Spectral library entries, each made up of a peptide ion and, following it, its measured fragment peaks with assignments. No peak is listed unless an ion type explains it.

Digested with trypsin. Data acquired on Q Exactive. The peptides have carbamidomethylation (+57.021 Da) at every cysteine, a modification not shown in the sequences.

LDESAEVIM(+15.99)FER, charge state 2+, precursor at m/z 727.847
102.0555 = 30 = imm E
120.0812 = 41 = imm F
175.1190 = 68 = y1+
201.1239 = 53 = a2+
229.1180 = 100 = b2+
270.1089 = 9 = internal ESA-H2O
287.1354 = 6 = y2-NH3+
288.1188 = 7 = internal ESA
300.1552 = 6 = internal AEV
304.1629 = 10 = y2+
314.0984 = 28 = internal DES-H2O
332.1077 = 10 = internal DES
451.2292 = 23 = y3+
534.2659 = 26 = y4-CH4SO+
598.2643 = 31 = y4+
647.3511 = 80 = y5-CH4SO+
711.3523 = 48 = y5+
746.4204 = 74 = y6-CH4SO+
810.4219 = 40 = y6+
875.4645 = 97 = y7-CH4SO+
939.4534 = 11 = y7+
1010.4898 = 12 = y8+
1033.5336 = 87 = y9-CH4SO+
1097.5374 = 8 = y9+
Conf.: 0.99

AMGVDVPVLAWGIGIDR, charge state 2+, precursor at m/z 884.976
129.1025 = 3 = internal GV-CO
157.0973 = 1 = internal GV
169.1338 = 3 = internal VP-CO
175.0903 = 3 = a2+
175.1192 = 7 = y1+
185.1651 = 1 = internal VL-CO
197.1289 = 3 = internal VP
203.0849 = 3 = b2+
213.1602 = 2 = internal VL
215.1031 = 1 = internal VD
260.1065 = 5 = b3+
272.1241 = 4 = internal GVD
286.1399 = 2 = internal GID
290.1460 = 3 = y2+
310.2127 = 2 = internal PVL
331.1801 = 3 = a4+
359.1748 = 1 = b4+
371.1928 = 1 = internal GVDV
381.2505 = 2 = internal PVLA
403.1652 = 3 = internal MGVD
446.2072 = 1 = a5+
456.1931 = 2 = b5-H2O+
460.2522 = 2 = y4+
474.2025 = 6 = b5+
573.3368 = 1 = y5+
624.3539 = 1 = internal PVLAWG
630.3580 = 4 = y6+
799.4097 = 1 = y7-NH3+
816.4375 = 8 = y7+
887.4744 = 8 = y8+
1000.5585 = 8 = y9+
1099.6299 = 3 = y10+
1178.6630 = 2 = y11-H2O+
1196.6804 = 100 = y11+
1295.7480 = 9 = y12+
1410.7761 = 16 = y13+
1566.8651 = 3 = y15+
Conf.: 0.99

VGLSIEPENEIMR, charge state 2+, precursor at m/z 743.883
129.1021 = 3 = a2+
143.1176 = 6 = internal GL-CO
157.0973 = 5 = b2+
171.1127 = 5 = internal GL
173.1291 = 12 = internal LS-CO
175.1187 = 7 = y1+
183.1124 = 1 = internal LS-H2O
201.1230 = 10 = internal LS
215.1389 = 3 = internal IE-CO
240.1349 = 7 = internal GLS-H2O
243.1330 = 2 = internal IE
258.1447 = 6 = internal GLS
270.1804 = 3 = b3+
306.1588 = 2 = y2+
329.2185 = 1 = a4+
330.1656 = 1 = internal SIE
339.2034 = 16 = b4-H2O+
341.1443 = 2 = internal PEN
357.2128 = 3 = b4+
419.2432 = 3 = y3+
444.7157 = 1 = y7++
470.1885 = 3 = internal EPEN
662.3295 = 8 = y5+
888.4257 = 100 = y7+
1017.4680 = 25 = y8+
1130.5500 = 21 = y9+
1217.5867 = 13 = y10+
Conf.: 0.99

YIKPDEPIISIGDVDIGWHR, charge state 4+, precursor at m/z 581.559
173.1288 = 30 = internal IS-CO
175.1191 = 14 = y1+
201.1235 = 12 = internal IS
213.0873 = 3 = internal PD
249.1600 = 21 = a2+
277.1550 = 5 = b2+
286.1402 = 6 = internal IGD
312.1772 = 8 = y2+
341.1827 = 4 = internal KPD
342.1296 = 12 = internal PDE
373.1728 = 4 = internal SIGD
387.1517 = 4 = internal GDVD
392.1990 = 3 = y6++
439.1835 = 3 = internal PDEP
470.2272 = 10 = internal KPDE
498.2585 = 7 = y3+
552.2684 = 5 = internal PDEPI
555.2793 = 51 = y4+
584.3021 = 3 = y10++
668.3627 = 50 = y5+
746.3712 = 22 = b6+
783.3910 = 44 = y6+
843.4237 = 23 = b7+
882.4601 = 30 = y7+
956.5098 = 15 = b8+
997.4878 = 15 = y8+
1054.5073 = 100 = y9+
1167.5872 = 9 = y10+
1254.6239 = 16 = y11+
1367.7030 = 4 = y12+
Conf.: 0.99

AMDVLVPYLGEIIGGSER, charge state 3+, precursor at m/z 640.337
136.0759 = 8 = imm Y
171.1134 = 2 = internal LG
175.0901 = 11 = a2+
175.1189 = 14 = y1+
185.1651 = 3 = internal VL-CO
187.1082 = 8 = internal DV-CO
203.0852 = 8 = b2+
213.1602 = 7 = internal VL
215.1033 = 8 = internal DV
233.1288 = 23 = internal PY-CO
247.0748 = 5 = internal MD
261.1236 = 23 = internal PY
284.1974 = 2 = internal IIG
300.1570 = 7 = internal LGE
318.1122 = 27 = b3+
328.1870 = 11 = internal DVL
374.2086 = 9 = internal PYL
389.1871 = 9 = a4+
417.1804 = 18 = b4+
427.2579 = 2 = internal DVLV
431.2308 = 4 = internal PYLG
448.2163 = 17 = y4+
488.2097 = 3 = y5-NH3+
502.2691 = 3 = a5+
505.2371 = 100 = y5+
512.2550 = 5 = b5-H2O+
530.2656 = 19 = b5+
560.2724 = 24 = internal PYLGE
601.2947 = 2 = y6-NH3+
618.3211 = 80 = y6+
629.3359 = 10 = b6+
673.3593 = 10 = internal PYLGEI
731.4043 = 40 = y7+
860.4462 = 12 = y8+
917.4677 = 78 = y9+
1030.5538 = 58 = y10+
1193.6158 = 26 = y11+
1290.6738 = 54 = y12+
Conf.: 0.99

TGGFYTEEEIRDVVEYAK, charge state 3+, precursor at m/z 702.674
147.1107 = 23 = y1+
159.0767 = 33 = b2+
198.0877 = 4 = b3-H2O+
200.1396 = 6 = y2-H2O+
201.1237 = 4 = y2-NH3+
216.0981 = 34 = b3+
218.1503 = 22 = y2+
247.1084 = 4 = internal YT-H2O
265.1184 = 6 = internal YT
335.1718 = 21 = a4+
363.1653 = 5 = b4+
381.2138 = 20 = y3+
492.2482 = 5 = y4-H2O+
510.2565 = 11 = y4+
609.3264 = 4 = y5+
740.3694 = 12 = y12++
979.5192 = 4 = y8+
1092.6039 = 6 = y9+
1350.6956 = 12 = y11+
1479.7241 = 7 = y12+
1580.7773 = 91 = y13+
1725.8352 = 8 = y14-H2O+
1743.8455 = 100 = y14+
1890.9236 = 12 = y15+
1947.9377 = 17 = y16+
2004.9523 = 14 = y17+
Conf.: 0.99